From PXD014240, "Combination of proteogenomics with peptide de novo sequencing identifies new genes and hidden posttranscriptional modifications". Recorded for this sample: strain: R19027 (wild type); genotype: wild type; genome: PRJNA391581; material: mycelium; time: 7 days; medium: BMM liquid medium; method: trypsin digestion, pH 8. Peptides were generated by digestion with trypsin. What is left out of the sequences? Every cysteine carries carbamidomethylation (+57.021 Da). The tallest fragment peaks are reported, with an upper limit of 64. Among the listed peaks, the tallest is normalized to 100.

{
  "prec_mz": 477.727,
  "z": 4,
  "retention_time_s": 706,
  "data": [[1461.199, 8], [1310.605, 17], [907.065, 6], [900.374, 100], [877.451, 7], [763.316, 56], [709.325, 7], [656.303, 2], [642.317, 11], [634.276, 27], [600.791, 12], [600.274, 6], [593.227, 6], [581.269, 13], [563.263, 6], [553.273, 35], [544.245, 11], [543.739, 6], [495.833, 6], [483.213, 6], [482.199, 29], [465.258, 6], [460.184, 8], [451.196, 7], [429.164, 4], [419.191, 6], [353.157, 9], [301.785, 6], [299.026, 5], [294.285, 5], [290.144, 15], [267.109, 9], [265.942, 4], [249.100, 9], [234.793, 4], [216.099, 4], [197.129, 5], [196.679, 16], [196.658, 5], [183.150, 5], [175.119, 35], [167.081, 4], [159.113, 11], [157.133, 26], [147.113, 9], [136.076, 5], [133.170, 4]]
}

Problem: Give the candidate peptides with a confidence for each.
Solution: SQHEVQLSVHENTEDR
Probability: 0.99
Alternative assignments: nothing close

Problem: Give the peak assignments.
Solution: y7 = 900.374; y6 = 763.316; y1 = 175.119; a5 = 553.273; b4 = 482.199; y5 = 634.276; y11-NH3 = 1310.605; y2 = 290.144; b5 = 581.269; internal HE-H2O = 249.100; internal HE = 267.109; b3 = 353.157; b6 = 709.325; b5-H2O = 563.263; y9^2 = 543.739; y3 = 419.191; b2 = 216.099

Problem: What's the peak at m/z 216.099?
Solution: The peak at m/z 216.099 comes from b2, that is, the first 2 residues (SQ), charge 1+.

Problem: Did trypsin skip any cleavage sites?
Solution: There are none.